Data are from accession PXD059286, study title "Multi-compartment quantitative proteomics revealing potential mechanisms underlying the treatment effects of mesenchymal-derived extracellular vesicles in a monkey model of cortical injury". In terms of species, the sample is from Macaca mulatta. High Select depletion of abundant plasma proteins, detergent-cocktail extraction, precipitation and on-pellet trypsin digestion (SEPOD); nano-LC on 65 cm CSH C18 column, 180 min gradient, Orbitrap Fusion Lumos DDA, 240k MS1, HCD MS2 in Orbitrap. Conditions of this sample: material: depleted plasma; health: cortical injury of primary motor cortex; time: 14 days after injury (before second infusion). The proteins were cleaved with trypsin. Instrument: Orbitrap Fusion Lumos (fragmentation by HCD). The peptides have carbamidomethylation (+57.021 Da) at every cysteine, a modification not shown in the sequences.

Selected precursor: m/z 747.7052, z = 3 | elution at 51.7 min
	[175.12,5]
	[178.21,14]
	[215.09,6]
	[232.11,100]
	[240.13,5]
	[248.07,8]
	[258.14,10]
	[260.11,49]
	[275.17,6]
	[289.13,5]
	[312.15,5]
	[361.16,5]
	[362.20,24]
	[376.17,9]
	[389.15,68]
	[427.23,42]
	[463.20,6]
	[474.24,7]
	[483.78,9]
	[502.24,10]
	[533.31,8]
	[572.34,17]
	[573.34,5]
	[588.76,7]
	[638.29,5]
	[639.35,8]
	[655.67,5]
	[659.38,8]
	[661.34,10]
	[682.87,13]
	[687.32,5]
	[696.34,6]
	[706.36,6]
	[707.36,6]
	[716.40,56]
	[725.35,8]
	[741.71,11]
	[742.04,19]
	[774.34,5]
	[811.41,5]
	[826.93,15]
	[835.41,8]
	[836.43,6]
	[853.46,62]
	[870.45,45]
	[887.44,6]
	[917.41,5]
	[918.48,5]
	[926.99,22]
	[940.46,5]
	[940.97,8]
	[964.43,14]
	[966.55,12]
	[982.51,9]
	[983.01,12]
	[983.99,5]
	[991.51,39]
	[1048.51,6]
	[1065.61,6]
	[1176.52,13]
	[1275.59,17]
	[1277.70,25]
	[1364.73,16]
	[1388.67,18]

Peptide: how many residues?
Residues: 20.

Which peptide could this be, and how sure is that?
CVEISCKSPDVIHGSPISQK (99%)

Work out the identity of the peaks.
232.11 a2+ | 248.07 internal SC | 258.14 y2-NH3+ | 260.11 b2+ | 275.17 y2+ | 361.16 a3+ | 362.20 y3+ | 376.17 internal SCK | 389.15 b3+ | 427.23 y8++ | 463.20 internal SCKS | 474.24 a4+ | 483.78 y9++ | 502.24 b4+ | 533.31 y10++ | 572.34 y5+ | 588.76 b10++ | 638.29 b11++ | 639.35 y12++ | 659.38 y6+ | 661.34 y18+++ | 682.87 y13++ | 716.40 y7+ | 741.71 parent-H2O+++ | 742.04 parent-NH3+++ | 826.93 y15++ | 836.43 y8-NH3+ | 853.46 y8+ | 870.45 y16++ | 918.48 y17-NH3++ | 926.99 y17++ | 940.46 b17++ | 940.97 b17++ 13C | 964.43 b8+ | 966.55 y9+ | 982.51 y18-H2O++ | 983.01 y18-NH3++ | 983.99 b18++ | 991.51 y18++ | 1065.61 y10+ | 1176.52 b10+ | 1275.59 b11+ | 1277.70 y12+ | 1364.73 y13+ | 1388.67 b12+